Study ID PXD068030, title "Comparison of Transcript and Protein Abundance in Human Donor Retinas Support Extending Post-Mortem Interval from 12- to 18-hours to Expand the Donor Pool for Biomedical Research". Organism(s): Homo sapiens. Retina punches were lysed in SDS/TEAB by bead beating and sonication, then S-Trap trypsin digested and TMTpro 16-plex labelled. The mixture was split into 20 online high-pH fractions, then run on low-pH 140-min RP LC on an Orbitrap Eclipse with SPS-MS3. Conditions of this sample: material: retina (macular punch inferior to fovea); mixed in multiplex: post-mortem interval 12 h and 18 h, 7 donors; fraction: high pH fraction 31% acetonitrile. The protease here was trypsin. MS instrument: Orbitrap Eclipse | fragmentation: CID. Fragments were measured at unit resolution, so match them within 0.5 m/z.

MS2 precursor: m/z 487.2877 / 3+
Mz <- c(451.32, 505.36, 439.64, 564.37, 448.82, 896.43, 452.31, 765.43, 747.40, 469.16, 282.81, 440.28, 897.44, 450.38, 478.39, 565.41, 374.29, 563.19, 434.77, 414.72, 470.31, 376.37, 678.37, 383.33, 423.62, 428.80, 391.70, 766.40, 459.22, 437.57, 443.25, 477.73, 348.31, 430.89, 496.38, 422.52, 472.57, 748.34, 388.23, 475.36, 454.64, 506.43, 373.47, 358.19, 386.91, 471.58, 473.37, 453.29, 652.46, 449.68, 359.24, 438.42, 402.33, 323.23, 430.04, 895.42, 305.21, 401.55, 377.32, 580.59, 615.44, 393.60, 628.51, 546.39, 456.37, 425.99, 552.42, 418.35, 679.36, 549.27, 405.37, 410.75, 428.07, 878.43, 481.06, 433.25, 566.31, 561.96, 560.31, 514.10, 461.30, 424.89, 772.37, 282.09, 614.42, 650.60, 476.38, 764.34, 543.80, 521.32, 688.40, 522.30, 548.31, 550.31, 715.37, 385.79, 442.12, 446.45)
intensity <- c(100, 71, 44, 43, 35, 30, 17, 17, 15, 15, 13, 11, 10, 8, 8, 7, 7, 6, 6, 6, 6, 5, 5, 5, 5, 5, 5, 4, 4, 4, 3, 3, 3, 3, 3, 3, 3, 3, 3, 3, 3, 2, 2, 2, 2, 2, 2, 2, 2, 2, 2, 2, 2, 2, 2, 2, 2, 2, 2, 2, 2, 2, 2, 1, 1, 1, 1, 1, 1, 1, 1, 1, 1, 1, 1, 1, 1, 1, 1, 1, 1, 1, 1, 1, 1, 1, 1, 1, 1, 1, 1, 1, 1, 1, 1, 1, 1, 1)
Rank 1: [TMTpro]-M[Oxidation]LEAMIK[TMTpro], probability 99%
Formula: C52[13C]14H116N10[15N]4O17S2
Monoisotopic mass: 1458.8435 Da
Precursor mass error: -1.6 ppm
Explained intensity: 36%
Cleavages seen: 3 of 6
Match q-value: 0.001
Species: Homo sapiens
Measured neutral mass: 1458.841 Da
What each peak is:
* 282.81 = y2 2+
* 451.32 = y1
* 564.37 = y2
* 747.40 = b4-H2O
* 748.34 = b4-H2O isotope
* 765.43 = b4
* 896.43 = b5
* 897.44 = b5 isotope